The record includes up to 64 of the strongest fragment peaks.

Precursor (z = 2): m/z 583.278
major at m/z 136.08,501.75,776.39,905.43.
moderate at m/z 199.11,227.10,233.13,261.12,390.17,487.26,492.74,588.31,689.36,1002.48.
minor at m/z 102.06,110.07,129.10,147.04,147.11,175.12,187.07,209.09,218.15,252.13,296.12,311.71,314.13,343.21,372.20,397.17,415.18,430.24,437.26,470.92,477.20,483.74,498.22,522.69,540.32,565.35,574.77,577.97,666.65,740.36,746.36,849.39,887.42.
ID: YPESTTGSPAR
Match probability: 0.99
PTMs: none | Calculated monoisotopic mass: 1164.5411 Da | Matched intensity: 91% | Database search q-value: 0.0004 | From protein: Voltage-gated potassium channel subunit beta-2 (Kcnab2, P62482) | Residues: 2-12 | Protein's organism: Mus musculus | Measured neutral mass: 1164.541 Da | Residues whose order the peaks leave open: P9-A10
Interpreted peaks: 102.06 is imm(E), 136.08 is imm(Y), 175.12 is y(1), 199.11 is int. PE-28, 209.09 is int. PE-18, 227.10 is int. PE, 233.13 is a(2), 261.12 is b(2), 296.12 is int. PES-18, 314.13 is int. PES, 343.21 is y(3), 390.17 is b(3), 415.18 is int. PEST, 430.24 is y(4), 477.20 is b(4), 487.26 is y(5), 492.74 is y(10)-18^2, 501.75 is y(10)^2, 574.77 is prec-17^2, 588.31 is y(6), 689.36 is y(7), 776.39 is y(8), 887.42 is y(9)-18, 905.43 is y(9), 1002.48 is y(10)

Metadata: Material from Mus musculus was analysed. Sample conditions: material: brain. Proteins were subjected to digestion with trypsin. These spectra were measured on Q Exactive.